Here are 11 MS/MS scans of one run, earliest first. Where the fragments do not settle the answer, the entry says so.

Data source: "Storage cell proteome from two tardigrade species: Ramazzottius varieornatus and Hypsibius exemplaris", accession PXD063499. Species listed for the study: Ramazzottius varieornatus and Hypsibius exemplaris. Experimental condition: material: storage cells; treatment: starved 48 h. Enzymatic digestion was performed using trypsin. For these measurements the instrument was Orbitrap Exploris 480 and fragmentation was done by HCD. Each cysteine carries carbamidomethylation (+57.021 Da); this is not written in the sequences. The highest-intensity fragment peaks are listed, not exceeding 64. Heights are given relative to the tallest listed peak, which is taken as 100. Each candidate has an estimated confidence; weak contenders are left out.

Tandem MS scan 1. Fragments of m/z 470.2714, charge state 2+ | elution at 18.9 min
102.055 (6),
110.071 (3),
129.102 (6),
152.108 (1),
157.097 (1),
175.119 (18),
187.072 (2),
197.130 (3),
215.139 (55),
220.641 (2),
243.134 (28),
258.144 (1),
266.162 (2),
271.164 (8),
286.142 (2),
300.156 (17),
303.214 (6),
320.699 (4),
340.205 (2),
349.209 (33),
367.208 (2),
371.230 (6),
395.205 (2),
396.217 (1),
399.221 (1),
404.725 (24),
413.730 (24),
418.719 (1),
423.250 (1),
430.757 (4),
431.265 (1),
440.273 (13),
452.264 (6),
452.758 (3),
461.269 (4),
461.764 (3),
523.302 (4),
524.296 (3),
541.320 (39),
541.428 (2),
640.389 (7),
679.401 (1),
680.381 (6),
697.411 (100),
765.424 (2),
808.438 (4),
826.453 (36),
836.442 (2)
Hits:
  LEGVTHKR (prob. 99%)
Ions assigned:
175.119,y1
303.214,y2
440.273,y3
541.320,y4
271.164,y4++
640.389,y5
320.699,y5++
697.411,y6
349.209,y6++
826.453,y7
413.730,y7++
243.134,b2
300.156,b3
399.221,b4
765.424,b7
423.250,y3-NH3
524.296,y4-NH3
679.401,y6-H2O
680.381,y6-NH3
340.205,y6-H2O++
808.438,y7-H2O
404.725,y7-H2O++
215.139,a2
371.230,a4
461.269,precursor-H2O++
129.102,internal GV-CO
157.097,internal GV
187.072,internal EG
258.144,internal GVT
266.162,internal HK
286.142,internal EGV
367.208,internal THK
395.205,internal GVTH
102.055,E immonium
110.071,H immonium

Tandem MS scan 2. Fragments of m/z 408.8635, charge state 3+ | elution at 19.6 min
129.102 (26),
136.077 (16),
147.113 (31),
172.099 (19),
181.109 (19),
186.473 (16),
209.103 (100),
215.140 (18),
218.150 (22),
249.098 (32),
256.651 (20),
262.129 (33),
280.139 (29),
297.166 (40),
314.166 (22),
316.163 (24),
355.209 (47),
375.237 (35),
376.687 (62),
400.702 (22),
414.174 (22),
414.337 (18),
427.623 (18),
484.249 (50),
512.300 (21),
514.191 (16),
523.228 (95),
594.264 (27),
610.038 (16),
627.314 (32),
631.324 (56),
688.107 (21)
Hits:
  HAAQDAFEHAK (prob. 99%)
Ions assigned:
147.113,y1
218.150,y2
355.209,y3
484.249,y4
631.324,y5
316.163,y5++
209.103,b2
280.139,b3
523.228,b5
594.264,b6
129.102,y1-H2O
262.129,b3-H2O
181.109,a2
414.174,internal FEH

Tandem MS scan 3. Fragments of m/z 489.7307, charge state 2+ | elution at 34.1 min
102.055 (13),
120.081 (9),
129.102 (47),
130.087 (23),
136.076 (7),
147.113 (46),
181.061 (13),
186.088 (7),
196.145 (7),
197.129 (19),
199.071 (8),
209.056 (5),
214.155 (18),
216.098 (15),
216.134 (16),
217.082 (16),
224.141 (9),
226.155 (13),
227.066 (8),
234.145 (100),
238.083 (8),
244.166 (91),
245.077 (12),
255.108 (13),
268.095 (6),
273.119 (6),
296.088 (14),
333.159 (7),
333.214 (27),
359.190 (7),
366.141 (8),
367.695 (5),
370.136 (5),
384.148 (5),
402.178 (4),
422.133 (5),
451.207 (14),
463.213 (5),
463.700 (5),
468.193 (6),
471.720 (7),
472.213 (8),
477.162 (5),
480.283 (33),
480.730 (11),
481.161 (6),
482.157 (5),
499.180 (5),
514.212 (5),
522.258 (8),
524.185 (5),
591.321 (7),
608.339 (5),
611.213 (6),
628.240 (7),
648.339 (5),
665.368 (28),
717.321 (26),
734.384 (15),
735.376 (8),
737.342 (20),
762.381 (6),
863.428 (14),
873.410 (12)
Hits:
  DES(-18.01)GQFVSK (prob. 85%)
  anything else (prob. 15%)
Ions assigned:
147.113,y1
234.145,y2
333.214,y3
480.283,y4
608.339,y5
665.368,y6
734.384,y7
367.695,y7++
863.428,y8
245.077,b2
499.180,b5
129.102,y1-H2O
130.087,y1-NH3
216.134,y2-H2O
591.321,y5-NH3
648.339,y6-NH3
227.066,b2-H2O
296.088,b3-H2O
482.157,b5-NH3
628.240,b6-H2O
217.082,a2
480.730,precursor-H2O++
181.061,internal ES(-18.01)-H2O
186.088,internal GQ
199.071,internal ES(-18.01)
255.108,internal S(-18.01)GQ
402.178,internal S(-18.01)GQF
102.055,E immonium
120.081,F immonium

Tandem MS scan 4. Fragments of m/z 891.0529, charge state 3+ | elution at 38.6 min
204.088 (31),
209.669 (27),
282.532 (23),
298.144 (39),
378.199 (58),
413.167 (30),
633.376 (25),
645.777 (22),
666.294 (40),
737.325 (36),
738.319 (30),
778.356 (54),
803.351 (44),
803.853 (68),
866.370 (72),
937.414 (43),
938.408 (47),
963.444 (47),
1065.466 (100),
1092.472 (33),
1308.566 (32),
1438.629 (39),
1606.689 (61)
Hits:
  HAQAEEAEAQPAEDTENAGDVESSGK at M+1 (prob. 90%)
Ions assigned:
378.199,y4
778.356,y8
963.444,y10
1092.472,y11
1308.566,y13
803.351,y16++
666.294,b6
737.325,b7
866.370,b8
937.414,b9
1065.466,b10
645.777,y13-H2O++
298.144,internal PAE
413.167,internal PAED
803.853,y16++ 13C

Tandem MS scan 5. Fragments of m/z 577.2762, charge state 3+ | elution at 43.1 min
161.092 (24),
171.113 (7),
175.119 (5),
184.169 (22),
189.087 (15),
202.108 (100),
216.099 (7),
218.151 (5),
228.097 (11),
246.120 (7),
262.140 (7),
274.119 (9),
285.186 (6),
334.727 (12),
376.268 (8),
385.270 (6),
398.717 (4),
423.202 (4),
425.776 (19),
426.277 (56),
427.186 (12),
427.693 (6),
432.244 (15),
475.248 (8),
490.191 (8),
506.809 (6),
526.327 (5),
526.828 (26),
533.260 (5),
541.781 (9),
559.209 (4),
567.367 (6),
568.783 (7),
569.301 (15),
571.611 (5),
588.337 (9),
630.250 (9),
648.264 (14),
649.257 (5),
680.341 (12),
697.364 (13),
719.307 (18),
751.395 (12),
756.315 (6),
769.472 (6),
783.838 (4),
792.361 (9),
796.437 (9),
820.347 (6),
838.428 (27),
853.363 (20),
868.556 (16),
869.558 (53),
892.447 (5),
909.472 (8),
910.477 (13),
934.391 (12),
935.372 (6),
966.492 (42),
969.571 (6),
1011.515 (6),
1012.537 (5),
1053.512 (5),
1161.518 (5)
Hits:
  QYT(-18.01)DSAATNVQHGLDK (prob. 40%)
  QYTDS(-18.01)AATNVQHGLDK (prob. 25%)
  QYTD(-18.01)SAATNVQHGLDK (prob. 20%)
  anything else (prob. 15%)
Localization is not certain.
Ions assigned for the first candidate:
262.140,y2
432.244,y4
569.301,y5
697.364,y6
796.437,y7
398.717,y7++
910.477,y8
1011.515,y9
541.781,y10++
490.191,b4
648.264,b6
719.307,b7
820.347,b8
934.391,b9
1161.518,b11
792.361,b15++
680.341,y6-NH3
892.447,y8-H2O
533.260,y10-NH3++
568.783,y11-NH3++
274.119,b2-H2O
559.209,b5-H2O
630.250,b6-H2O
783.838,b15-NH3++
571.611,precursor-NH3+++
423.202,internal HGLD

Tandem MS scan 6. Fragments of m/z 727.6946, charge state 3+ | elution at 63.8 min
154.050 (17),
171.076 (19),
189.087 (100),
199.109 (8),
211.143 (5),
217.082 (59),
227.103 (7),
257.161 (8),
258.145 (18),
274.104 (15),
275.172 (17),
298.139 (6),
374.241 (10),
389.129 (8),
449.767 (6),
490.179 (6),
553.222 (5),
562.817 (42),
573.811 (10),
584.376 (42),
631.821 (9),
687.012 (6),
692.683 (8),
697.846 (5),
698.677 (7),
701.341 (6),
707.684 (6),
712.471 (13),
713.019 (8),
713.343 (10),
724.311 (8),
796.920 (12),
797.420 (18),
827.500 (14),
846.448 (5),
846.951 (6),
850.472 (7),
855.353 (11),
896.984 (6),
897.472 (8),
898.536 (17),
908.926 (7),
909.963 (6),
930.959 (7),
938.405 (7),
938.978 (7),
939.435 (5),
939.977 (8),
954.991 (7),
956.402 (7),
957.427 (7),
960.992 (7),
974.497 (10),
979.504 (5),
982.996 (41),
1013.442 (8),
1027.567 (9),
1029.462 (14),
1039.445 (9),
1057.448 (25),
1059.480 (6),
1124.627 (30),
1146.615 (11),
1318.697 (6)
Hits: unassigned

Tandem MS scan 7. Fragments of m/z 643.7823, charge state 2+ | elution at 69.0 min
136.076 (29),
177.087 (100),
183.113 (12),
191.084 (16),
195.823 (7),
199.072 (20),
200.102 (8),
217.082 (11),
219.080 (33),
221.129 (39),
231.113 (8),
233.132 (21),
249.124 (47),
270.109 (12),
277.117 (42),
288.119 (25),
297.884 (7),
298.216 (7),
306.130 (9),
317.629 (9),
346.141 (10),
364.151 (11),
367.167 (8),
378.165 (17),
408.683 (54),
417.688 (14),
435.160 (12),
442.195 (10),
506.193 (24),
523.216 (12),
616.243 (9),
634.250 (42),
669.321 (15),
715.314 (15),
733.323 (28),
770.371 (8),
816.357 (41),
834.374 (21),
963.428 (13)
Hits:
  M(+15.99)ATDAQVTFESA (prob. 99%)
Ions assigned:
177.087,y2
306.130,y3
219.080,b2
435.160,b4
506.193,b5
634.250,b6
733.323,b7
834.374,b8
288.119,y3-H2O
442.195,b5-CH4SO
616.243,b6-H2O
669.321,b7-CH4SO
715.314,b7-H2O
770.371,b8-CH4SO
816.357,b8-H2O
963.428,b9-H2O
191.084,a2
199.072,internal TD-H2O
200.102,internal AQ
217.082,internal TD
221.129,internal TF-CO
231.113,internal TF-H2O
249.124,internal TF
277.117,internal FE
346.141,internal FES-H2O
364.151,internal FES
378.165,internal TFE

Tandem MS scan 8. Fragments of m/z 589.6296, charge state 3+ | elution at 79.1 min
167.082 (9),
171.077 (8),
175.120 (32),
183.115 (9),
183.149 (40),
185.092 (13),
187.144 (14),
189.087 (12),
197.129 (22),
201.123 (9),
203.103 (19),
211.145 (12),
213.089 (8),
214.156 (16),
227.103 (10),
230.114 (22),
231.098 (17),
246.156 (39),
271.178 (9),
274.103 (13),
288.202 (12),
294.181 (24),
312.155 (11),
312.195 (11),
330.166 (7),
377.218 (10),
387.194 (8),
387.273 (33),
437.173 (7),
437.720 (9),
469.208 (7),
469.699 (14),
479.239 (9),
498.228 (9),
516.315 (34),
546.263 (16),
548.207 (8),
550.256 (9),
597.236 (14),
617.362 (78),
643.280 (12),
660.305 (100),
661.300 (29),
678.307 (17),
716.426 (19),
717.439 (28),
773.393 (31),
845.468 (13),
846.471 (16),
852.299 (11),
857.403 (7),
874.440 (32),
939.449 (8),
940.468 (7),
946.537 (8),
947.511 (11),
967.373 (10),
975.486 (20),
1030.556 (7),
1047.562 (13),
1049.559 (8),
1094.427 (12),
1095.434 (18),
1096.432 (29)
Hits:
  QISADYLTTINNADAR at M+1 (prob. 99%)
Ions assigned:
175.120,y1
246.156,y2
546.263,y5
660.305,y6
773.393,y7
387.194,y7++
874.440,y8
437.720,y8++
975.486,y9
678.307,b6
643.280,y6-NH3
857.403,y8-NH3
479.239,y9-H2O++
312.155,b3-NH3
498.228,b5-NH3
214.156,a2
274.103,internal SAD

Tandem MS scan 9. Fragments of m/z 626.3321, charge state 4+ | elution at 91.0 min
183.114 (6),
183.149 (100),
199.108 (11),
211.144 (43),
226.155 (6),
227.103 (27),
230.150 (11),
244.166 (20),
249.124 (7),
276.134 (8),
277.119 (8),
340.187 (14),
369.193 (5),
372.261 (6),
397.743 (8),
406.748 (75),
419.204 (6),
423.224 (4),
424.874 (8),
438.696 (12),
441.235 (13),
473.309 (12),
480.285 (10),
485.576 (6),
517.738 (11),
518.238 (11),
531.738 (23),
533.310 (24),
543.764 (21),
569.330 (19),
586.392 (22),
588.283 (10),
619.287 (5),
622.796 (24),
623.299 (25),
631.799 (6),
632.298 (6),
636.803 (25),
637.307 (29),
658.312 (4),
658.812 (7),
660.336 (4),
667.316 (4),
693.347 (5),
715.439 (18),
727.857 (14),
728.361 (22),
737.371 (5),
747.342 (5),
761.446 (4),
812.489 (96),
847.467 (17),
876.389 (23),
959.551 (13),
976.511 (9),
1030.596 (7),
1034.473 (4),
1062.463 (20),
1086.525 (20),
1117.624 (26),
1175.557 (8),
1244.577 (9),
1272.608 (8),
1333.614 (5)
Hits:
  PLPSPHAEQEWISAFPEITKPK (prob. 99%)
Ions assigned:
244.166,y2
372.261,y3
473.309,y4
586.392,y5
715.439,y6
812.489,y7
406.748,y7++
959.551,y8
480.285,y8++
1030.596,y9
1117.624,y10
211.144,b2
1086.525,b10
543.764,b10++
1272.608,b11
636.803,b11++
693.347,b12++
226.155,y2-H2O
397.743,y7-H2O++
727.857,b13-H2O++
183.149,a2
199.108,internal PE-CO
227.103,internal PE
230.150,internal TK
340.187,internal PEI
419.204,internal PSPH
441.235,internal PEIT
569.330,internal PEITK
619.287,internal PSPHAE
637.307,b11++ 13C
728.361,b13-H2O++ 13C

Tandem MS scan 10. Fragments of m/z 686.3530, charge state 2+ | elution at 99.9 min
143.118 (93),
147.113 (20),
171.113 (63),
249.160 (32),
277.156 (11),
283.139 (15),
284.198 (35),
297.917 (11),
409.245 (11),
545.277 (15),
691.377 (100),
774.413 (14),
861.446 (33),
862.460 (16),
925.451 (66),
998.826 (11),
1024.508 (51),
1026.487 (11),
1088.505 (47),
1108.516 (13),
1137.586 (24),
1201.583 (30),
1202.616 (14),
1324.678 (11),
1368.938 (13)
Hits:
  AVIYSM(+15.99)PGQYVK (prob. 99%)
Ions assigned:
147.113,y1
409.245,y3
691.377,y6
925.451,y8
1088.505,y9
1201.583,y10
171.113,b2
284.198,b3
774.413,y7-CH4SO
861.446,y8-CH4SO
1024.508,y9-CH4SO
1108.516,b10-H2O
143.118,a2
249.160,internal IY-CO
277.156,internal IY
283.139,internal PGQ
545.277,internal PGQYV

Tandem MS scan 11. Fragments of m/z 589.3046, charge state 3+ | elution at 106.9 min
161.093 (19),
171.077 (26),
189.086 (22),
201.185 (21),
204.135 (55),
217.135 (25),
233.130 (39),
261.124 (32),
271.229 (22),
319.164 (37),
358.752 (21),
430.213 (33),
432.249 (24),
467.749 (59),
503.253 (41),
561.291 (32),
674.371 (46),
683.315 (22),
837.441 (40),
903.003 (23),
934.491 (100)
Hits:
  STTPFGQLPYIEIDGK (prob. 99%)
Ions assigned:
204.135,y2
319.164,y3
432.249,y4
561.291,y5
674.371,y6
837.441,y7
934.491,y8
467.749,y8++
189.086,b2
171.077,b2-H2O
161.093,a2
233.130,internal PY-CO
261.124,internal PY
430.213,internal PFGQ
503.253,internal PYIE